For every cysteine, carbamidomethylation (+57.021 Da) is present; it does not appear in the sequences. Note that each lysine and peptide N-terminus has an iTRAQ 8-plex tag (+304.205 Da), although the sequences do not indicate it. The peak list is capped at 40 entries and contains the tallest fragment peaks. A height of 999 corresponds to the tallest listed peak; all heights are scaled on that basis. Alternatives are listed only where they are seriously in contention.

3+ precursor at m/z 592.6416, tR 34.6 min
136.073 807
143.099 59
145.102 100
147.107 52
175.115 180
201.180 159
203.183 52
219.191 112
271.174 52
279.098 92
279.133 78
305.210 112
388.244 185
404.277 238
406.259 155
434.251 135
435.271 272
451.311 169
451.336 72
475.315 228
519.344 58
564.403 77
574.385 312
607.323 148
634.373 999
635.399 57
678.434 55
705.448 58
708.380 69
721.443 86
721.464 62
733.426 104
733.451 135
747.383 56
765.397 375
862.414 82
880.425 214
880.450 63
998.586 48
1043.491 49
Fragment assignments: y1 +R = 175.12 | y3 +FL = 435.27 | y5 +GD = 607.32 | y6 +T = 708.38 | y7 +G = 765.40 | y8 +D = 880.43 | y9 +Y = 1043.49 | b1 +T = 406.26 | b2 +L = 519.34 | b3 +D = 634.37 | b4 +V = 733.45 | y2-NH3 = 271.17 | y7-H2O = 747.38 | y8-H2O = 862.41 | a4 = 705.45 | int YD = 279.10 | immonium Y = 136.07
Peptide: TLDVYDGTGDFLR, probability 0.99
Elemental formula: C72[13C]7H122N19[15N]O26; Matched intensity: 59%; Observed mass: 1774.903 Da; Residues the ladder does not order: G9-D10, F11-L12

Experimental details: Sample source (organism): Arachis hypogaea. Sample conditions: run type: fraction series; material: shell; extract: high-pH reversed-phase peptide fraction; itraq channels: mixed treatment conditions. For digestion, trypsin was used. The instrument used was TripleTOF 5600.